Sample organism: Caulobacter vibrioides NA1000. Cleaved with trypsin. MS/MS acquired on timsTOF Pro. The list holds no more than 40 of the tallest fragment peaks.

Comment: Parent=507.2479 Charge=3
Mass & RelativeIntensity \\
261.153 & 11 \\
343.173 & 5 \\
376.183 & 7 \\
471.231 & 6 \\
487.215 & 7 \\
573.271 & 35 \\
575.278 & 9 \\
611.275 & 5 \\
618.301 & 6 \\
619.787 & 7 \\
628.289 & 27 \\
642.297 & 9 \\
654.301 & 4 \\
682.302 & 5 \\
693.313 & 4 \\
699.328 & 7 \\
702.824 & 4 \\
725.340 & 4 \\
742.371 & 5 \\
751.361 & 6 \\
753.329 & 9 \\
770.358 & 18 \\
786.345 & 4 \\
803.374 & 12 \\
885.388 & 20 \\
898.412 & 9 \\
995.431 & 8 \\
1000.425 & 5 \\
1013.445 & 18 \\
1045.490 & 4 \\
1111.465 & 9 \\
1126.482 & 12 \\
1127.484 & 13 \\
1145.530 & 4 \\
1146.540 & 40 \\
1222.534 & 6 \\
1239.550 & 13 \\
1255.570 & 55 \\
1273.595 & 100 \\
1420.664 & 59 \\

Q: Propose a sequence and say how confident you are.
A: VFQGERPMAQDNK, 0.99

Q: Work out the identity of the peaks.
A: 1273.595: y11, 1420.664: y12, 573.271: y10++, 803.374: y7, 261.153: y2, 575.278: y5, 487.215: y4-NH3, 376.183: y3, 471.231: y8-H2O++, 343.173: internal-GER, 786.345: y7-NH3, 1145.530: y10

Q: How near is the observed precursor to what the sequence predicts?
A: We calculate m/z 507.2489, so the error is -2.0 ppm.

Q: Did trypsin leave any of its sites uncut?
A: No missed sites.

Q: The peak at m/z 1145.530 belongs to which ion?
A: Identity of m/z 1145.530: y10 - the last 10 residues (GERPMAQDNK), charge 1+.